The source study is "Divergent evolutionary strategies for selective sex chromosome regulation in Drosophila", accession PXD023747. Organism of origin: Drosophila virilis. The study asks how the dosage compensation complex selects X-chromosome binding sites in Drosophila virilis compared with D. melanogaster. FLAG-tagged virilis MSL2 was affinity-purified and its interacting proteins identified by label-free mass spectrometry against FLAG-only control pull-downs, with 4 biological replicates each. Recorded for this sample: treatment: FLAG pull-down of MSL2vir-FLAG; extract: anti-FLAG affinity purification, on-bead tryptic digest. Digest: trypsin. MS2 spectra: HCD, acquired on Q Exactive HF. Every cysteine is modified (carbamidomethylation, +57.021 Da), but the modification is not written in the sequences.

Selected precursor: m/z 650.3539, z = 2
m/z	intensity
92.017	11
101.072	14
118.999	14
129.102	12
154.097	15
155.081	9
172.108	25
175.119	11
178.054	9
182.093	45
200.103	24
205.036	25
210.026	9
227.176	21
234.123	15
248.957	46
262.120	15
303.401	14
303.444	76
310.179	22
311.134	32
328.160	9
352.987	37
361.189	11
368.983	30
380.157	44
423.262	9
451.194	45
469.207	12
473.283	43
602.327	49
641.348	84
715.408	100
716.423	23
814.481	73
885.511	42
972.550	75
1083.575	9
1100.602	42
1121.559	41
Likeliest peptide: QAQSAVIEGIQR, very strong, 99%
Modifications: none | Chemical formula: C54H94N18O19 | Error: -0.8 ppm | Intensity explained: 55% | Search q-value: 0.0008 | Protein match: Uncharacterized protein (Dvir\GJ10510, B4M5U9) | Location: 127-138
Fragment ions: a1 = 101.072 | a2 = 172.108 | y1 = 175.119 | b2-18 = 182.093 | b2 = 200.103 | b3-17 = 311.134 | b3 = 328.160 | b5-17 = 469.207 | y4 = 473.283 | y5 = 602.327 | p-18(2+) = 641.348 | y6 = 715.408 | y7 = 814.481 | y8 = 885.511 | y9 = 972.550 | y10-17 = 1083.575 | y10 = 1100.602